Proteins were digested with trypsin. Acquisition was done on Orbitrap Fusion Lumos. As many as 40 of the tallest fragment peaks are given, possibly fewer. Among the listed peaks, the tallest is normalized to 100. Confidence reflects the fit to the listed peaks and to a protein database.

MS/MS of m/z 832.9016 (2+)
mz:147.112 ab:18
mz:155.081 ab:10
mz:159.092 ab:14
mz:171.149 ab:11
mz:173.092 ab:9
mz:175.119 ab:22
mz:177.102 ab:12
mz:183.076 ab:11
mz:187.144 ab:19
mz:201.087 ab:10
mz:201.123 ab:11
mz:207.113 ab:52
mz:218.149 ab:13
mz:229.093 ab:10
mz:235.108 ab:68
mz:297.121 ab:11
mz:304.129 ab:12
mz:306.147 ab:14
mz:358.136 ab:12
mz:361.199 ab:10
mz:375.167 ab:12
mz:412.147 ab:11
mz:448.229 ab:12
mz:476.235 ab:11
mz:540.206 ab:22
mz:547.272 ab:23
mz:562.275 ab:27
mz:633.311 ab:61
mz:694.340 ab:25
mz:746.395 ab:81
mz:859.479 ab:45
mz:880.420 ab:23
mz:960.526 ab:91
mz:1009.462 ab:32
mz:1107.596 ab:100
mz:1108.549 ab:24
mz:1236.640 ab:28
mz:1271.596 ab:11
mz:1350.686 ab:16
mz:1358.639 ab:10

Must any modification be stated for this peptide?
No modifications to list.

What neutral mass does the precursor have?
Evaluating 2 × (m/z − 1.00728) gives 1663.789 Da.

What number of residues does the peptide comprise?
Residue count: 14.

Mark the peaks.
y1+: 175.119
y2+: 361.199
y3+: 448.229
y4+: 562.275
y5+: 633.311
y6+: 746.395
y7+: 859.479
y8+: 960.526
y9+: 1107.596
y10+: 1236.640
y11+: 1350.686
b2+: 201.087
b2-H2O+: 183.076
b3-H2O+: 297.121
b4-NH3+: 412.147
b5-H2O+: 540.206
a2+: 173.092
internal-NN: 229.093
internal-NNE: 358.136
immonium W: 159.092

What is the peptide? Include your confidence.
#1 EANNEFTILANSWR, 90%

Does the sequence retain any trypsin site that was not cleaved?
None were missed.

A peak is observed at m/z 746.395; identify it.
At m/z 746.395: y6+, corresponding to the last 6 residues (LANSWR), charge 1+.